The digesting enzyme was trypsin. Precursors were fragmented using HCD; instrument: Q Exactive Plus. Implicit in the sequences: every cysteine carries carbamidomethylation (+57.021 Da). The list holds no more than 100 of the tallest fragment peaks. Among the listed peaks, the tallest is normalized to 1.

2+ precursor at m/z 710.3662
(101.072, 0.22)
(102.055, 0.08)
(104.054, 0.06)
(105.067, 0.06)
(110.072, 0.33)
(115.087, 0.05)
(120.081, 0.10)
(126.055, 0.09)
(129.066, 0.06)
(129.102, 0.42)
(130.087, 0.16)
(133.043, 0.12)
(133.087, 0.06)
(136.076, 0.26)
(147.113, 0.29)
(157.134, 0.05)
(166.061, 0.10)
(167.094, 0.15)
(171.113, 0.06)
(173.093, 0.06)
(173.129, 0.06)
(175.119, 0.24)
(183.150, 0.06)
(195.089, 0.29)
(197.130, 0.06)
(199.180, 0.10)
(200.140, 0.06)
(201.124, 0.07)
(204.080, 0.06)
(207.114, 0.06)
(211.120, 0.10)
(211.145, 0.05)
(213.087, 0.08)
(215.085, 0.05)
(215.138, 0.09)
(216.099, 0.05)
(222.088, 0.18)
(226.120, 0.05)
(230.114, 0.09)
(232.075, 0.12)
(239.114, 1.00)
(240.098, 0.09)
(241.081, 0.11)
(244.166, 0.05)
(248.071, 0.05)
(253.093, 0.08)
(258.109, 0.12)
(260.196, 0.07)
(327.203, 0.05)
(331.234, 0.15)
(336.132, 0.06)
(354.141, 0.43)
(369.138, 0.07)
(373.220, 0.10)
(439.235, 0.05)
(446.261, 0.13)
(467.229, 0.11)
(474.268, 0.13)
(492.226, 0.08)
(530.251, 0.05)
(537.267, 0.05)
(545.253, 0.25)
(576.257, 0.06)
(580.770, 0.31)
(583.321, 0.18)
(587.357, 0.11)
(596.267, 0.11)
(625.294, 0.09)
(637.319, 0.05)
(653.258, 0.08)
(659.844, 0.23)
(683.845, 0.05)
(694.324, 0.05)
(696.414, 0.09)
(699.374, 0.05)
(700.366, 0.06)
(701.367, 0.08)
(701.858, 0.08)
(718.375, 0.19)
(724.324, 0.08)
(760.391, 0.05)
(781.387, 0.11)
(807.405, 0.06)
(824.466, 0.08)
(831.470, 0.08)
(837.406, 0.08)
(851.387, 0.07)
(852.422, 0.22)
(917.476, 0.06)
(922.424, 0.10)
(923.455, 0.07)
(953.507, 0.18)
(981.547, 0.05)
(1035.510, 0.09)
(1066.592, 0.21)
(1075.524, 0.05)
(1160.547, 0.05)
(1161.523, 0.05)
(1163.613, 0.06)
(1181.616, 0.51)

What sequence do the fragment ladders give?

Precursor m/z 710.3662 at 2+ works out to 1418.718 Da neutral mass.

y-ion series, C-terminus onward, starting at 19.018 (water plus a proton):
y1 147.113: +128.095 = K
y2 260.196: +113.083 = L/I
y3 331.234: +71.038 = A
y4 446.261: +115.027 = D
y5 583.321: +137.060 = H
y7 824.466: +241.145 = a gap, perhaps L/I + Q
y8 953.507: +129.041 = E
y9 1066.592: +113.085 = L/I
y10 1181.616: +115.024 = D
From the final y ion to the whole peptide (MH+): 238.11 = a gap, perhaps H + T

For the b series, read from the N-terminus and start from a proton (1.007):
b2 239.114: +238.107 = a gap, perhaps H + T
b3 354.141: +115.027 = D
b4 467.229: +113.088 = L/I
b5 596.267: +129.038 = E
b6 724.324: +128.057 = Q
b7 837.406: +113.082 = L/I
b 1160.547: +323.141 = a gap, perhaps H + W
Step from the last b ion to MH+ less water: 241.17 = a gap, perhaps K + L/I

These singly charged ions give only part of the sequence: [238.107]DLEQLHDALK. L stands for leucine or isoleucine, which have the same mass.

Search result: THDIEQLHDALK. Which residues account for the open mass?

238.107 Da is TH, whose residues add up to 238.107.
Calculated mass 1418.715 Da; observed 1418.718 Da.

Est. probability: 0.99
Interpreted peaks: 147.113 -> y1 +K; 260.196 -> y2 +L; 331.234 -> y3 +A; 446.261 -> y4 +D; 583.321 -> y5 +H; 824.466 -> y7 +QL; 953.507 -> y8 +E; 1066.592 -> y9 +I; 1181.616 -> y10 +D; 659.844 -> y11++ +H; 239.114 -> b2 +TH; 354.141 -> b3 +D; 467.229 -> b4 +I; 596.267 -> b5 +E; 724.324 -> b6 +Q; 837.406 -> b7 +L; 545.253 -> b9++ +HD; 1160.547 -> b10 +A; 580.770 -> b10++; 637.319 -> b11++ +L; 129.102 -> y1-H2O; 130.087 -> y1-NH3; 1163.613 -> y10-H2O; 336.132 -> b3-H2O; 211.120 -> a2; 701.367 -> parent-H2O++; 701.858 -> parent-NH3++; 230.114 -> internal EQ-CO; 240.098 -> internal EQ-H2O; 253.093 -> internal HD; 258.109 -> internal EQ; 101.072 -> Imm-Q; 102.055 -> Imm-E; 110.072 -> Imm-H